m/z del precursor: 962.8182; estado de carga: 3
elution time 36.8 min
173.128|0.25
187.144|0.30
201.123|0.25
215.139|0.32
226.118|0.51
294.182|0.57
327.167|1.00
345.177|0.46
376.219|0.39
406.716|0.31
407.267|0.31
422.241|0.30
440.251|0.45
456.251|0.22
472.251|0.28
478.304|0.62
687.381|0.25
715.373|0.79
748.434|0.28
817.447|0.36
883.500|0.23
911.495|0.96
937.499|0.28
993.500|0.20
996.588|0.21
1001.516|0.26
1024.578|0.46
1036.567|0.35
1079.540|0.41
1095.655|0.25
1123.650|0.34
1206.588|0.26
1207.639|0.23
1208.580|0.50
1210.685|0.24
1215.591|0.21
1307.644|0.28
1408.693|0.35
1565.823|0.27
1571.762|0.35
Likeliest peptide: GSVTIVNTETANKYTVESDENGVALFK (good)
PTMs: none
Calculated monoisotopic mass: 2885.4294 Da
Intensity explained: 48%
Backbone bonds with an ion: 11 of 26
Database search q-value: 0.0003
Order not shown by the fragments: G1-T4, I5-E9, T10-K13, S18-E20, N21-V23, F26-K27
Interpreted peaks: 187.144 is internal TI-CO, 215.139 is internal TI, 226.118 is b_3-H2O+, 294.182 is y_2+, 327.167 is b_4-H2O+, 345.177 is b_4+, 407.267 is y_3+, 440.251 is b_5-H2O+, 478.304 is y_4+, 748.434 is y_7+, 993.500 is y_18++, 1079.540 is y_10+, 1206.588 is y_22-NH3++, 1208.580 is y_11+, 1307.644 is y_12+, 1408.693 is y_13+, 1571.762 is y_14+
Looks chimeric with: SLRDSGVPVIVSIGGQNGHVVLDNVTQK, 3+, precursor 963.52. Ions: 201.123 is b_2+, 376.219 is y_3+, 472.251 is b_4+, 715.373 is b_7+, 817.447 is y_7+, 911.495 is b_9+, 1024.578 is b_10+, 1123.650 is b_11+, 1210.685 is b_12+

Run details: Derived from Flavobacterium johnsoniae UW101. Recorded for this sample: strain: UW101; extract: SDS-PAGE gel bands, trypsin digest. Protease for the digest: trypsin. Acquired on Orbitrap Fusion Lumos.